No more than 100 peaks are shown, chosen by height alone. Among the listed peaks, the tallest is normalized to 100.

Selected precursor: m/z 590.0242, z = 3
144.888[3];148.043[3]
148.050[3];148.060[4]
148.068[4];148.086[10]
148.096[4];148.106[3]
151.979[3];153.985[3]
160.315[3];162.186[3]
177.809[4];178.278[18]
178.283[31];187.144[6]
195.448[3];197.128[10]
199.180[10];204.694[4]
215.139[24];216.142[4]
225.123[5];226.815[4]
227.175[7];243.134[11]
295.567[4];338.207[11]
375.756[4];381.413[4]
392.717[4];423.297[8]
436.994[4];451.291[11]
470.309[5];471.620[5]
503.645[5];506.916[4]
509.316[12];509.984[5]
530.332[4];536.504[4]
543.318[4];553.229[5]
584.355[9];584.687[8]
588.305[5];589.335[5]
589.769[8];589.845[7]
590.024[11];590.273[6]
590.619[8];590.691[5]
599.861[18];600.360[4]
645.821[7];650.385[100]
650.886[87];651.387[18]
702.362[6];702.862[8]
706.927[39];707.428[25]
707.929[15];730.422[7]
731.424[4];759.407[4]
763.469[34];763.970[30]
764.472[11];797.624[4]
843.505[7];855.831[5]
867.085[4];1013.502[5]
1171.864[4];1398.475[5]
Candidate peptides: {"EILITIELLAENRLK": "99%"}
Molecular formula: C80H142N20O24 | Calculated monoisotopic mass: 1767.0506 Da | Precursor error: +0.1 ppm | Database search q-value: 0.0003 | From protein: UPF0111 protein YkaA (ykaA, O34454) | Protein positions: 122-136 | Taxon: Bacillus subtilis | Precursor neutral mass: 1767.051 Da | Order taken from the database: E1-I2, E7-L8, A10-K15
Matched peaks:
* 199.18 = internal-IL-CO
* 215.14 = a2
* 216.14 = a2 isotope
* 225.12 = b2-H2O
* 227.18 = internal-IL
* 243.13 = b2
* 338.21 = b3-H2O
* 451.29 = b4-H2O
* 471.62 = y12^3+
* 509.32 = y13^3+
* 543.32 = y9^2+
* 590.02 = precursor^3+
* 599.86 = y10^2+
* 600.36 = y10^2+ isotope
* 650.39 = y11^2+
* 650.89 = y11^2+ isotope
* 651.39 = y11^2+ 2nd isotope
* 706.93 = y12^2+
* 707.43 = y12^2+ isotope
* 707.93 = y12^2+ 2nd isotope
* 730.42 = y6
* 731.42 = y6 isotope
* 763.47 = y13^2+
* 763.97 = y13^2+ isotope
* 764.47 = y13^2+ 2nd isotope
* 843.51 = y7

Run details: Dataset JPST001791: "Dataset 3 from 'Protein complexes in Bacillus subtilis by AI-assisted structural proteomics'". The biological material was derived from Bacillus subtilis subsp. subtilis str. 168. Sample details: strain: 168; material: cells, soluble proteome; treatment: in-cell crosslinking with DSSO; extract: crosslinked peptides enriched by cation exchange and size exclusion chromatography. The proteins were cleaved with trypsin. Acquired on Orbitrap Fusion Lumos.